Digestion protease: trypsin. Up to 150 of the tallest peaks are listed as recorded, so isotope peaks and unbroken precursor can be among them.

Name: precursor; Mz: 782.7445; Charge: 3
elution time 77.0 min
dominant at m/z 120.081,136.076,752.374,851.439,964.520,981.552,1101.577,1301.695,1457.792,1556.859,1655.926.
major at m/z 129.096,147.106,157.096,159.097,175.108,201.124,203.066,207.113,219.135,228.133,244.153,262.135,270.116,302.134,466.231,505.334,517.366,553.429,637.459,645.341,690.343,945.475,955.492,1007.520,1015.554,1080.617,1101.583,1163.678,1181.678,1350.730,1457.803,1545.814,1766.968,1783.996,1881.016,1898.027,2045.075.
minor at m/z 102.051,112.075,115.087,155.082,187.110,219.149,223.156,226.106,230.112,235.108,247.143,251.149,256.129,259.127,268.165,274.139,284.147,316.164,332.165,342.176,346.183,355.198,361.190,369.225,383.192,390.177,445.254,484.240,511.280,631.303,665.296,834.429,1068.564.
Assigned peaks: 346.183: y3, 445.254: y4, 752.374: y7, 851.439: y8, 964.520: y9, 1101.583: y10, 1301.695: y12, 1457.792: y13, 1556.859: y14, 1655.926: y15, 1783.996: y16, 1898.027: y17, 2045.075: y18, 203.066: b2, 302.134: b3, 1766.968: y16-NH3, 1881.016: y17-NH3, 274.139: a3, 157.096: internal VG, 201.124: internal SI, 219.149: internal VF-CO, 223.156: internal IH-CO, 228.133: internal QV, 247.143: internal VF, 251.149: internal IH, 342.176: internal NQV, 361.190: internal VFN, 390.177: internal FNQ, 120.081: F immonium, 136.076: Y immonium
Possible identities:
* SDVFNQVVK(+27.99)SIHIVGSYVGNR - 90%
Elemental formula: C104H164N30O32
Calculated monoisotopic mass: 2345.2128 Da
Mass error: -0.5 ppm
Intensity explained: 49%
Precursor neutral mass: 2345.212 Da
Stretches of unproven order: S1-D2, S10-I11, G15-Y17, G19-R21